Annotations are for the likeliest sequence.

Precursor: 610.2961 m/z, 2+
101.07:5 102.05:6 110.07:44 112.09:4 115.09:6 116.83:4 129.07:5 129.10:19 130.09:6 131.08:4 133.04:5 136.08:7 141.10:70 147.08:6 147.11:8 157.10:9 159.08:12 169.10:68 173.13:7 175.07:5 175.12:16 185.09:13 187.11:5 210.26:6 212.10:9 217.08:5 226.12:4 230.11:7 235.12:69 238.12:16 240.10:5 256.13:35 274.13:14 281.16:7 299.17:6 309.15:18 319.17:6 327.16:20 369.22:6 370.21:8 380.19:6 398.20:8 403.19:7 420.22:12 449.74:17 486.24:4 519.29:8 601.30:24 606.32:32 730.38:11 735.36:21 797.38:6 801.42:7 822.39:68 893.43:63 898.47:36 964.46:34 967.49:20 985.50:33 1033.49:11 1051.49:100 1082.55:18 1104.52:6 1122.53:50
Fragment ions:
imm. E	102.05
imm. R-NH3	112.09
int AS-CO	131.08
a2+	141.10
int AS	159.08
b2+	169.10
y1+	175.12
int SV	187.11
int ASA-H2O	212.10
int SE	217.08
int ASA	230.11
b3-H2O+	238.12
b3+	256.13
a4+	299.17
b4-H2O+	309.15
y3+	319.17
b4+	327.16
a5+	370.21
b5-H2O+	380.19
b5+	398.20
y4-NH3+	403.19
y4+	420.22
y5+	519.29
y6+	606.32
y7+	735.36
y8+	822.39
y9+	893.43
y10+	964.46
y11-H2O+	1033.49
y11+	1051.49
y12-H2O+	1104.52
y12+	1122.53
Peptide call: PASAASESVTGSR (confidence 0.99)
Formula: C48H82N16O21
Monoisotopic mass: 1218.5840 Da
Precursor error: -5.2 ppm
Bond coverage: 11 of 12
From protein: Dynein axonemal intermediate chain 4 (LOC116303703, A0A6P8IQF8)
Position in protein: 352-364
Measured neutral mass: 1218.578 Da
Stretches of unproven order: G11-S12

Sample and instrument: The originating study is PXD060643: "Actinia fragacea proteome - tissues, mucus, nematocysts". Species of origin: Actinia fragacea. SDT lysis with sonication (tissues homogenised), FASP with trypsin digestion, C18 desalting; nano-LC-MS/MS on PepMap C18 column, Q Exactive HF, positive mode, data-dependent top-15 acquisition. Recorded for this sample: extract: SDT buffer protein extract, trypsin digest. Proteolysis: trypsin. The instrument in this experiment was Q Exactive HF; ions were fragmented by HCD.